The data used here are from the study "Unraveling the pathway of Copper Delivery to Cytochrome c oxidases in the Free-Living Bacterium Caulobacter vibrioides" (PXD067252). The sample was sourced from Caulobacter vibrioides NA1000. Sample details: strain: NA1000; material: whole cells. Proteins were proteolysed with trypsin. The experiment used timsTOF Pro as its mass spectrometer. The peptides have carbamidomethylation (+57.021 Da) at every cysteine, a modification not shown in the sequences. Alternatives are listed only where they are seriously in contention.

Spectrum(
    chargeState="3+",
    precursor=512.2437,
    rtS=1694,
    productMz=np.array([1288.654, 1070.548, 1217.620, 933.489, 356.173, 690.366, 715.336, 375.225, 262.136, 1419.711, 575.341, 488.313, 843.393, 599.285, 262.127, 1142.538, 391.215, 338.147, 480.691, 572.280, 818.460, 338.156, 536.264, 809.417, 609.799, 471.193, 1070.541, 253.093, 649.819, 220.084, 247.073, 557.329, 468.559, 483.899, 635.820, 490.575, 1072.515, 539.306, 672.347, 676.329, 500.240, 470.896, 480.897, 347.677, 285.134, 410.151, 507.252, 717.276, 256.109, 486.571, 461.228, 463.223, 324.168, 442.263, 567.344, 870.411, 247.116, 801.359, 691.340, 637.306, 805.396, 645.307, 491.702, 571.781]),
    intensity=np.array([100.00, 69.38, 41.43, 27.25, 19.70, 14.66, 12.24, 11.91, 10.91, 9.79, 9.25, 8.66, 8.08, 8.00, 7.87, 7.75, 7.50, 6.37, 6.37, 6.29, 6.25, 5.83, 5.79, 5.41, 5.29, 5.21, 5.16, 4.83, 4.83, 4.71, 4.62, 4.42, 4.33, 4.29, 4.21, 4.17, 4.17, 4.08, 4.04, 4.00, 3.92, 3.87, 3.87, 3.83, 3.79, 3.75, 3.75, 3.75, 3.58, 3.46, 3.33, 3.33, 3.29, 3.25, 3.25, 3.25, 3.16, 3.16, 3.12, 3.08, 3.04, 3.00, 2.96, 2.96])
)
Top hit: DMAFHDKDSLLDK - high, 99%
Chemical formula: C66H103N17O23S | Precursor mass error: -2.7 ppm | Matched intensity: 65% | Observed mass: 1533.709 Da | Residues the ladder does not order: D12-K13
Annotated peaks: y2 (262.14) | y3 (375.23) | y4 (488.31) | y5 (575.34) | y6 (690.37) | y7 (818.46) | y8 (933.49) | y9 (1070.55) | y10 (1217.62) | y11 (1288.65) | y12 (1419.71) | b2 (247.07) | b6 (717.28) | b8(2+) (480.69) | b11(2+) (637.31) | y5-H2O (557.33) | y6-H2O (672.35) | y11-H2O(2+) (635.82) | int HD (253.09) | int FH (285.13) | int AFH (356.17)